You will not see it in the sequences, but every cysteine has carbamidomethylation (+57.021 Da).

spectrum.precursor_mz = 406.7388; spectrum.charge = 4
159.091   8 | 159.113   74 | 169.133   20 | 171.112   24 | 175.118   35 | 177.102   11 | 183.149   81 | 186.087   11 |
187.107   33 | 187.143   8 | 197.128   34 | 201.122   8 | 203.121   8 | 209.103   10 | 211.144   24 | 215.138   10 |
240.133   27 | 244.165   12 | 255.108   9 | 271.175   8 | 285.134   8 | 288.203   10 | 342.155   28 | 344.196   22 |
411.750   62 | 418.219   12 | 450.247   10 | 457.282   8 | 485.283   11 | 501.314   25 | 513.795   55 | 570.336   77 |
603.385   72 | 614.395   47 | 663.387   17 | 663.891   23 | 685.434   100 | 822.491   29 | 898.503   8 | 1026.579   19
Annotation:
| m/z | ion |
|---|---|
| 159.113 | internal-SV-CO |
| 171.112 | internal-GL |
| 186.087 | b3 |
| 187.107 | internal-SV |
| 187.143 | internal-LT-CO |
| 197.128 | internal-LT-H2O |
| 201.122 | internal-LS |
| 209.103 | internal-HA |
| 215.138 | internal-LT |
| 244.165 | y2 |
| 285.134 | internal-FH |
| 342.155 | internal-GFH |
| 411.750 | y7^2+ |
| 485.283 | y8^2+ |
| 501.314 | y4 |
| 513.795 | y9^2+ |
| 570.336 | y10^2+ |
| 614.395 | y5 |
| 663.387 | y12^2+ |
| 663.891 | y12^2+ isotope |
| 685.434 | y6 |
| 822.491 | y7 |
| 1026.579 | y9 |
Top hit: GAGLSVLGFHALTRPK 99%
Formula: C74H122N22O19
Precursor mass error: +0.3 ppm
Matched intensity: 66%
Bonds covered: 10 of 15
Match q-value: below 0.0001
Source protein: Aldehyde dehydrogenase, putative (SPO2608, Q5LQ87)
Protein positions: 436-451
Organism: Ruegeria pomeroyi
Observed mass: 1622.926 Da
Stretches of unproven order: G1-G3, S5-V6, T13-R14, P15-K16

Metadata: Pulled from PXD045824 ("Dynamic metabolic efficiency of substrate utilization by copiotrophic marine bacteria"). Species in the dataset: Alteromonas macleodii and Ruegeria pomeroyi DSS-3. Protein extracts, tryptic digest; trap and C18 Reprosil-Gold nanoLC column, 190 min formic acid/acetonitrile gradient; Orbitrap Fusion, orbitrap MS1 at 240000 resolution, data-dependent ion-trap MS/MS, label-free. Conditions of this sample: strain: DSS-3; material: cells; medium: acetate. The enzyme used for digestion was trypsin. The instrument was Orbitrap Fusion.